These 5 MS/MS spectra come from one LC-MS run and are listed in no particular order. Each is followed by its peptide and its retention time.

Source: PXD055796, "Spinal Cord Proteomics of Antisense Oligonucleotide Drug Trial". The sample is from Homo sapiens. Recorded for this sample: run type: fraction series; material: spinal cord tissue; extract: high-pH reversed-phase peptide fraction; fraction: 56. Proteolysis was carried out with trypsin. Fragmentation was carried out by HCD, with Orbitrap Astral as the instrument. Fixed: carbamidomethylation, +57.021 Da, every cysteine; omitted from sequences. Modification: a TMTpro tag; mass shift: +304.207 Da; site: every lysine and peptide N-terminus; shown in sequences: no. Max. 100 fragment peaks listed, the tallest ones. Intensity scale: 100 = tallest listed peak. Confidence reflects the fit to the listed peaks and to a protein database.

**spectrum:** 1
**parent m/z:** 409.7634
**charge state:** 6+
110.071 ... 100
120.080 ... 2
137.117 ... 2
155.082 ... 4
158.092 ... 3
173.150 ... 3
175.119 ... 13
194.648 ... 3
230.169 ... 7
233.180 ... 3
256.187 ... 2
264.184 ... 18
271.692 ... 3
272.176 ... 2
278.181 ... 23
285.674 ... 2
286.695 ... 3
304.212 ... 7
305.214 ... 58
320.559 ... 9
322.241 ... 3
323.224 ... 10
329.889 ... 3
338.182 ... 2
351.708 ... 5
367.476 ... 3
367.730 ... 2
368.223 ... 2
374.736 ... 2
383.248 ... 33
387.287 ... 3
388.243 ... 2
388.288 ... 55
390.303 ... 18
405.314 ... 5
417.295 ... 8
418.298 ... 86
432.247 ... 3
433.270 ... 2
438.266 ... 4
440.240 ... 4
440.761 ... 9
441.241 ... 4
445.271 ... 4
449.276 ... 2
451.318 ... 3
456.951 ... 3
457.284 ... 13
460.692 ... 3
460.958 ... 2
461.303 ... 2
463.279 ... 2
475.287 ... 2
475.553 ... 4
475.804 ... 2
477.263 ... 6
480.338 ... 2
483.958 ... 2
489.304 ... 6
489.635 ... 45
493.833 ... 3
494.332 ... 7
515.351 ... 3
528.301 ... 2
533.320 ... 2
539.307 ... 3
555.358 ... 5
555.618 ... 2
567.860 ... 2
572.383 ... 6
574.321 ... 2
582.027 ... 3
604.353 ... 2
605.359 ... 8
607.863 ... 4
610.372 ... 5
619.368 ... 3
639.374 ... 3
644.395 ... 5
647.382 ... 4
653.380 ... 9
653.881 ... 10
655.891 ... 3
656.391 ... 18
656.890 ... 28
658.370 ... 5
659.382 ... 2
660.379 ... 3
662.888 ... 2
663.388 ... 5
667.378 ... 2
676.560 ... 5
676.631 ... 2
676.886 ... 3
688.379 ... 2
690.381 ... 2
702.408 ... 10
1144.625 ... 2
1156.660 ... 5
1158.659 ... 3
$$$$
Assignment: LHKPGKDASKR [0.95]
Peak identities: imm. H 110.071, int(PG) 155.082, y1-NH3+ 158.092, y1+ 175.119, b2++ 278.181, y2++ 304.212, intact tag 305.214, b3+++ 329.889, y4-NH3++ 374.736, y4++ 383.248, a1+ 390.303, b1+ 418.298, y5-NH3++ 432.247, y5++ 440.761, y7+++ 457.284, y8+++ 489.635, b3++ 494.332, b2+ 555.358, int(GKD) 605.359, int(KDA) 619.368, int(PGKD) 702.408
Recorded at 1.6 min

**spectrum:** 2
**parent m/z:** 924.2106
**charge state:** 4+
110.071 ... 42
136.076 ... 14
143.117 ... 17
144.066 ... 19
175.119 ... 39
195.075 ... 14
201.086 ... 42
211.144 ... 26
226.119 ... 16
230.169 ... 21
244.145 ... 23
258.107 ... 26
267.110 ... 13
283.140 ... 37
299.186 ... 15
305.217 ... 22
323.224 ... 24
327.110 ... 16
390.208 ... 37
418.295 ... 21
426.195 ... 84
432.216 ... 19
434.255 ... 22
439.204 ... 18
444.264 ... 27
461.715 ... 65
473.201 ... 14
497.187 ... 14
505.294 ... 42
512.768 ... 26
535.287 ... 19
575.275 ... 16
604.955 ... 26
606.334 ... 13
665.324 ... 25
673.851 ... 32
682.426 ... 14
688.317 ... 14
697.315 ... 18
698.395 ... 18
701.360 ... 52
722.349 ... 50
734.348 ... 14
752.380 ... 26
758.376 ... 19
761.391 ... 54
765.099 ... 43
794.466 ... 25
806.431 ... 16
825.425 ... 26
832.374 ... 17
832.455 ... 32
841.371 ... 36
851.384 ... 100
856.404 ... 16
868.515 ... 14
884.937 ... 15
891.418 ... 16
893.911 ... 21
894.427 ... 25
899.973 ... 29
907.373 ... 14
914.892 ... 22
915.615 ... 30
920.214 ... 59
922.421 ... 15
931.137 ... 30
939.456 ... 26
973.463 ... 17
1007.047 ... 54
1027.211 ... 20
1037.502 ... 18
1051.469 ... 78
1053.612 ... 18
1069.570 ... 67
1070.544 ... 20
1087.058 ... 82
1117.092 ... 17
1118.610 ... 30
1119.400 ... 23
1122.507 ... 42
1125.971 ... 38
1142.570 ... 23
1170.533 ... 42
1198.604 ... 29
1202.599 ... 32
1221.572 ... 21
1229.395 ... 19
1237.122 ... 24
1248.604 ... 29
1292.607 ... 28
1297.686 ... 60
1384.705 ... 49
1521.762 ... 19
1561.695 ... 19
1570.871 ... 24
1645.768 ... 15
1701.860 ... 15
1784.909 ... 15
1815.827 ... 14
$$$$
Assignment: EACGEAEAVATQCPAPLIHSVEPLTGPVDGGTR [0.99]
Peak identities: imm. H 110.071, y1+ 175.119, int(EA) 201.086, int(PL) 211.144, int(GEA) 258.107, intact tag 305.217, y4+ 390.208, int(PVDGG) 426.195, b1+ 434.255, b2+ 505.294, y11++ 535.287, b3+ 665.324, y7+ 701.360, b4+ 722.349, y15-H2O++ 752.380, y8+ 758.376, y15++ 761.391, b5+ 851.384, a6+ 894.427, b6+ 922.421, y20++ 1007.047, b7+ 1051.469, y11+ 1069.570, y21++ 1087.058, b8+ 1122.507, y22-NH3++ 1142.570, y12+ 1198.604, b9+ 1221.572, y24++ 1237.122, b21++ 1248.604, b10+ 1292.607, y13+ 1297.686, y14+ 1384.705, y15+ 1521.762
Recorded at 10.0 min

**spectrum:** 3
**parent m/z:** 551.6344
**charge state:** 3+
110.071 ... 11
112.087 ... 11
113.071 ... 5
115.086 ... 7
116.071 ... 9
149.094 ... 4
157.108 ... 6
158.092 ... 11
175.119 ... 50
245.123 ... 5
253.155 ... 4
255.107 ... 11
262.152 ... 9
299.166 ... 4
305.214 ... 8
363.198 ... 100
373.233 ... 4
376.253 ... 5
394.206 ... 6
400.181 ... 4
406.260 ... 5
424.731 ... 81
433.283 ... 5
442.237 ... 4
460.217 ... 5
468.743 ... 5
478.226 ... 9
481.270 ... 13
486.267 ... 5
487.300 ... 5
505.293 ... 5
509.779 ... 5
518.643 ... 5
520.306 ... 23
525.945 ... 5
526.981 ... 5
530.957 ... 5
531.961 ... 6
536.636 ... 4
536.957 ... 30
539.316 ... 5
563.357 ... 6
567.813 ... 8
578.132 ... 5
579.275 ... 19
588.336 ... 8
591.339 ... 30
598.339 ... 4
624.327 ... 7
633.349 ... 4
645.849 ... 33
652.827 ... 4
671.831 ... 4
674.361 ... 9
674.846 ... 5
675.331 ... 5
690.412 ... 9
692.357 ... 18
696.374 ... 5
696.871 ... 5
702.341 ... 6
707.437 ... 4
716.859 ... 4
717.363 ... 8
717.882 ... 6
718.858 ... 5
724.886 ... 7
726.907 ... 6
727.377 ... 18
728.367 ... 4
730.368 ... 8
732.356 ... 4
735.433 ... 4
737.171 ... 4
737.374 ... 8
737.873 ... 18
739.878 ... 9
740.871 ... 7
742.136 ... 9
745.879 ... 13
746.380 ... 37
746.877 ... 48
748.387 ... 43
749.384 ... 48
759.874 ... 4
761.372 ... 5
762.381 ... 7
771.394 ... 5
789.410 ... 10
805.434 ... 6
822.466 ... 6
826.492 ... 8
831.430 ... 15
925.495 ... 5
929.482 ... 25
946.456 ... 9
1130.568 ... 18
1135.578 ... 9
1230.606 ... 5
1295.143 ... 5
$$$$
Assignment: TGGAVDRLTDTSR [0.99]
Peak identities: imm. R-NH3 112.087, y1-H2O+ 157.108, y1-NH3+ 158.092, y1+ 175.119, y2-NH3+ 245.123, y2+ 262.152, intact tag 305.214, y3+ 363.198, b1+ 406.260, y7++ 424.731, int(AVDR) 442.237, y4-H2O+ 460.217, y4+ 478.226, b7++ 481.270, int(DRLT) 486.267, b3+ 520.306, y5+ 579.275, b9++ 588.336, b4+ 591.339, y12++ 624.327, b10++ 645.849, y6-NH3+ 675.331, b5+ 690.412, y6+ 692.357, b11++ 696.374, b11++ M+1 696.871, b12++ 739.878, b6+ 805.434, y7-NH3+ 831.430, y8-NH3+ 946.456, y12-NH3+ 1230.606
Recorded at 1.9 min

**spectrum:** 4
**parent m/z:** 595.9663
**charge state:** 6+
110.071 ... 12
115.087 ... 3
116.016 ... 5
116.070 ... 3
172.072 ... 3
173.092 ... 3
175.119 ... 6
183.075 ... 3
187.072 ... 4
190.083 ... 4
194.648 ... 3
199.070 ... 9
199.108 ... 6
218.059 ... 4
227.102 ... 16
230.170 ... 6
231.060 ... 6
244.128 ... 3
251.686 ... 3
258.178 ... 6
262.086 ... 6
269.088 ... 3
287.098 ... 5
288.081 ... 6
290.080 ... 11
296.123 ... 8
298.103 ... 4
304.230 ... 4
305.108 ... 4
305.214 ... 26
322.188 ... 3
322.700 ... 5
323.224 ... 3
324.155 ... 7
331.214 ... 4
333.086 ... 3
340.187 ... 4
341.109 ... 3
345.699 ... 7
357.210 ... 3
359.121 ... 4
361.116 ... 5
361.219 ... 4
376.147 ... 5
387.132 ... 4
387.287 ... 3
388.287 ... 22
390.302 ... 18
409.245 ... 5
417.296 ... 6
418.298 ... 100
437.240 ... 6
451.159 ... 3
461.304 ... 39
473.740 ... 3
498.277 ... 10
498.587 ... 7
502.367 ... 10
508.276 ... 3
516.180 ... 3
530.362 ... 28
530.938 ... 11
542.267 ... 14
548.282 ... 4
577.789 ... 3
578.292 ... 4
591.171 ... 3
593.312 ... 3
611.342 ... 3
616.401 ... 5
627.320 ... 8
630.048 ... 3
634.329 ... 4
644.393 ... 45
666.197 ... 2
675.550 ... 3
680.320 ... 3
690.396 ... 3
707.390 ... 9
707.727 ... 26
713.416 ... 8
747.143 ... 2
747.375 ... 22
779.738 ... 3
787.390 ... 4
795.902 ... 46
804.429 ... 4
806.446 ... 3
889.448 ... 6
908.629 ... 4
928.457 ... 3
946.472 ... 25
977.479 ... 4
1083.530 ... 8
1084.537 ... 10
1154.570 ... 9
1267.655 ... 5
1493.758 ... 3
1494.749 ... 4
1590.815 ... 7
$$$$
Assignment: LPECEADDGCPKPPEIAHGYVEHSVR [0.99]
Peak identities: imm. H 110.071, y1+ 175.119, int(AD) 187.072, int(PE-CO) 199.108, int(GC) 218.059, int(PE) 227.102, int(DD) 231.060, int(EC-CO) 262.086, int(DDG) 288.081, int(EC) 290.080, intact tag 305.214, int(IAH) 322.188, int(PPE) 324.155, int(DGC) 333.086, int(PEI) 340.187, int(ADDG) 359.121, int(CEA) 361.116, y3+ 361.219, int(PEC) 387.132, a1+ 390.302, b1+ 418.298, int(PPEI) 437.240, y8++ 473.740, y4+ 498.277, y13+++ 498.587, int(PK-CO) 502.367, int(PPEIA) 508.276, int(PK) 530.362, y14+++ 530.938, y9++ 542.267, int(PEIAH) 548.282, y10++ 577.789, a3+ 616.401, y5+ 627.320, y11++ 634.329, b3+ 644.393, int(CPK) 690.396, y16+++ 707.390, y13++ 747.375, y18+++ 779.738, y14-NH3++ 787.390, y14++ 795.902, b4+ 804.429, y7+ 889.448, y8-H2O+ 928.457, y8+ 946.472, y9+ 1083.530, y9+ M+1 1084.537, y10+ 1154.570, y11+ 1267.655, y13+ 1493.758
Recorded at 5.1 min

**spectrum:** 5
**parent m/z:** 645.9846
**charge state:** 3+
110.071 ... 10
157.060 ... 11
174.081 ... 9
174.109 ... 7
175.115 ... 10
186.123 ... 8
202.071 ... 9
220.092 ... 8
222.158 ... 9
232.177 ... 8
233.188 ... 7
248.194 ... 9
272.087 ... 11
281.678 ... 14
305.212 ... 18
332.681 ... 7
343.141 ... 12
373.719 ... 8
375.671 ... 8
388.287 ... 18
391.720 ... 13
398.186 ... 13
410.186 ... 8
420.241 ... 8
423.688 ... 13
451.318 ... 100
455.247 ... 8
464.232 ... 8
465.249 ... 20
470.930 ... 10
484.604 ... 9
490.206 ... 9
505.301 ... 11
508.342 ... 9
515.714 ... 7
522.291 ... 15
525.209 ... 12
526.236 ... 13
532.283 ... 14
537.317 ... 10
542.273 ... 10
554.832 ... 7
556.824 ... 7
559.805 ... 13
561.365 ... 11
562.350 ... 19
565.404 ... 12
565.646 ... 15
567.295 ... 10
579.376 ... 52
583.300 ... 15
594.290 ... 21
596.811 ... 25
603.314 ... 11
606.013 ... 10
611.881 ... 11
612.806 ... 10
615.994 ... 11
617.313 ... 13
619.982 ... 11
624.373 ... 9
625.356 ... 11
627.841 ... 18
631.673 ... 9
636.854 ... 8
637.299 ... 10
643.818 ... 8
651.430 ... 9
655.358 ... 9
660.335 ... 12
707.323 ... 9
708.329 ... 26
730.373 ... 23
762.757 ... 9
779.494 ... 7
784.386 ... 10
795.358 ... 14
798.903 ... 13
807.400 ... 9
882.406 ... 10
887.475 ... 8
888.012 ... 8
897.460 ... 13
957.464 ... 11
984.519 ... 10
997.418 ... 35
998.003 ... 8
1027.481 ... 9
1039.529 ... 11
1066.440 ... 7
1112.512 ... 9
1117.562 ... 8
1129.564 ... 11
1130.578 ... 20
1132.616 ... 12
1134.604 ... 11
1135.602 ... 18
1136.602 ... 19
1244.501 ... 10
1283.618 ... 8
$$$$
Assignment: CENSSDCSLQK [0.99]
Peak identities: y2-NH3++ 281.678, intact tag 305.212, y1+ 451.318, b1+ 465.249, y2-H2O+ 561.365, y2-NH3+ 562.350, y2+ 579.376, b2+ 594.290, b3+ 708.329, y4+ 779.494, b4+ 795.358, b5+ 882.406, b6+ 997.418, b8+ 1244.501
Recorded at 2.1 min